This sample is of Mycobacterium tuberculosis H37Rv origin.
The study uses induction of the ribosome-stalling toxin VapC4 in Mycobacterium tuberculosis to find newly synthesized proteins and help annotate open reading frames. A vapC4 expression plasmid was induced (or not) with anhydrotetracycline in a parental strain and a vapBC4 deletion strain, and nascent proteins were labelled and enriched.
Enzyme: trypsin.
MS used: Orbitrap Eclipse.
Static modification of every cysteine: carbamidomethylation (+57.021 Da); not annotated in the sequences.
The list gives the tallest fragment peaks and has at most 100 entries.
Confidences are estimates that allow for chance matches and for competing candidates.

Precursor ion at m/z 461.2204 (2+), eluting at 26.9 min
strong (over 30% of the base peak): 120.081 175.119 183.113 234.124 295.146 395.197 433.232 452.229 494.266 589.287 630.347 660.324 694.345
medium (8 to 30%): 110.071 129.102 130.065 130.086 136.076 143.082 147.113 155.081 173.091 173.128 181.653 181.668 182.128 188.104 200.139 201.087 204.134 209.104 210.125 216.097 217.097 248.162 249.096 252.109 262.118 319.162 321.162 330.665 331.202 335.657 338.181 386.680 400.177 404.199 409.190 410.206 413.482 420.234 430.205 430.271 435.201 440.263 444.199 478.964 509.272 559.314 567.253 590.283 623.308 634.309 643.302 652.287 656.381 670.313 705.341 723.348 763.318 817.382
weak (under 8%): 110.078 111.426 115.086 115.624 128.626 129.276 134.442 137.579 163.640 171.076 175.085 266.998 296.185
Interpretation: NFAHNYR - almost certain, 99%
Formula: C41H56N14O11 | Precursor error: +1.0 ppm | Share of listed intensity explained: 38% | Cleavages seen: 6 of 6 | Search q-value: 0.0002 | Source protein: Uncharacterized protein Rv3766 (Rv3766, O69731) | Residues: 38-44 | Species: Mycobacterium tuberculosis | Order not shown by the fragments: none
Marked peaks:
m/z 660.324: y5+
m/z 452.229: y3+
m/z 589.287: y4+
m/z 234.124: a2+
m/z 295.146: y4++
m/z 120.081: imm. F
m/z 175.119: y1+
m/z 110.071: imm. H
m/z 262.118: b2+
m/z 330.665: y5++
m/z 338.181: y2+
m/z 136.076: imm. Y
m/z 643.302: y5-NH3+
m/z 404.199: y6++
m/z 435.201: y3-NH3+
m/z 321.162: y2-NH3+
Likely co-fragmented peptide: QVAEVM[+15.9949]TK (2+, m/z 461.24): y1+ 147.113, y2+ 248.162, y3+ 395.197, y4+ 494.266, y5+ 623.308, y6+ 694.345